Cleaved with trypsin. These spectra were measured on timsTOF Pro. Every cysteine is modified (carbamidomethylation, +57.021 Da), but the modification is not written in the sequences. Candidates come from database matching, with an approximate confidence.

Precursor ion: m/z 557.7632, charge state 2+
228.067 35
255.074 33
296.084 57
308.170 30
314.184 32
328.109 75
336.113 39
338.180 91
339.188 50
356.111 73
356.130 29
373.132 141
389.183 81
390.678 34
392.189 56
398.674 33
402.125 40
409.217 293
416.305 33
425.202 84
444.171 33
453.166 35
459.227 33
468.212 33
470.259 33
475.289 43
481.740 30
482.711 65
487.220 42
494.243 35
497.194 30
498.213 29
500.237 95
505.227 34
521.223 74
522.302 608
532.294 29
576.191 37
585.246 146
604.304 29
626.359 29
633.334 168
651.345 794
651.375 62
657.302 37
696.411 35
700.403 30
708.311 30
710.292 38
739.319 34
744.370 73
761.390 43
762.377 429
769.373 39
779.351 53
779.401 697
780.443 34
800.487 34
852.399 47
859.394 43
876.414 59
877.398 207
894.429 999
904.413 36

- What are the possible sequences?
  GYDQELAYR
Confidence: 99%
Also possible: none in contention

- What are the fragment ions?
  336.113: b3+ | 338.180: y2+ | 373.132: int. DQE | 392.189: y3-NH3+ | 409.217: y3+ | 522.302: y4+ | 576.191: b5-NH3+ | 633.334: y5-H2O+ | 651.345: y5+ | 761.390: y6-H2O+ | 762.377: y6-NH3+ | 779.401: y6+ | 876.414: y7-H2O+ | 877.398: y7-NH3+ | 894.429: y7+

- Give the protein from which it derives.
  Complement C3 (LOC115208541, A0A674BNZ7, Salmo trutta), residues 1042 to 1050.

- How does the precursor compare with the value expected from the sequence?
  The calculated m/z comes out at 557.7618, for an error of +2.5 ppm.

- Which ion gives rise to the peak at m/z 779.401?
  The ion y6+ accounts for m/z 779.401: the last 6 residues (QELAYR), charge 1+.